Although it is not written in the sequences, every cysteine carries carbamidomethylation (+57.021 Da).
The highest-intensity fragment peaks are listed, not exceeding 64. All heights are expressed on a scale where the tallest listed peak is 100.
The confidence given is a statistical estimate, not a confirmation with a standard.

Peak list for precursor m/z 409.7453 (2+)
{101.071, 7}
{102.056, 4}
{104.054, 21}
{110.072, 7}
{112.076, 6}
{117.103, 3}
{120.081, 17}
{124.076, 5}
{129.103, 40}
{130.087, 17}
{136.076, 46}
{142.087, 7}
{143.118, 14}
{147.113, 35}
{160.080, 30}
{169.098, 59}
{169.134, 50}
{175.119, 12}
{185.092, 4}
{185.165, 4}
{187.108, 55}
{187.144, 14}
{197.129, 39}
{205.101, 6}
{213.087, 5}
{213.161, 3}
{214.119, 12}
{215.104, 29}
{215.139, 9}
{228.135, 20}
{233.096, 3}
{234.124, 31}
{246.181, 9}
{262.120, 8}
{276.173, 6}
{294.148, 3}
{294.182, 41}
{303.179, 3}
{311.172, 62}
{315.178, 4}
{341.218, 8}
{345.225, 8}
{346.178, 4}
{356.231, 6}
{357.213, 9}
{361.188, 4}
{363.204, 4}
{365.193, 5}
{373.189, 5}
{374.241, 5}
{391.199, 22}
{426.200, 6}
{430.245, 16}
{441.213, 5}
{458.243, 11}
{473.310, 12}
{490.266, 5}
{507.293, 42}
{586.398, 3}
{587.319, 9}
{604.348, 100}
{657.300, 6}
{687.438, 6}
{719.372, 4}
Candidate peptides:
* MTIVQVK | highly likely
Calculated mass: 817.4732 Da
Error: +3.5 ppm
Cleavages seen: 6 of 6
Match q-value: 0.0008
Protein match: ABC transporter domain-containing protein (HMPREF9195_02079, A0AA87NKK6)
Observed mass: 817.476 Da
Residues whose order the peaks leave open: none
Fragment annotation: imm. Q (101.071), imm. M (104.054), y(1)-H2O (129.103), y(1)-NH3 (130.087), y(1) (147.113), a(2) (205.101), b(2) (233.096), y(2) (246.181), b(3) (346.178), y(3)-H2O (356.231), y(3)-NH3 (357.213), y(3) (374.241), y(4) (473.310), y(5) (586.398), y(6) (687.438)

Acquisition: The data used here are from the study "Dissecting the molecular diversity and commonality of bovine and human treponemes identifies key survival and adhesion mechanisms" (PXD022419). Experimental condition: organism: Treponema sp. T19; material: cell pellet. The sample was digested using trypsin. The instrument used was Q Exactive.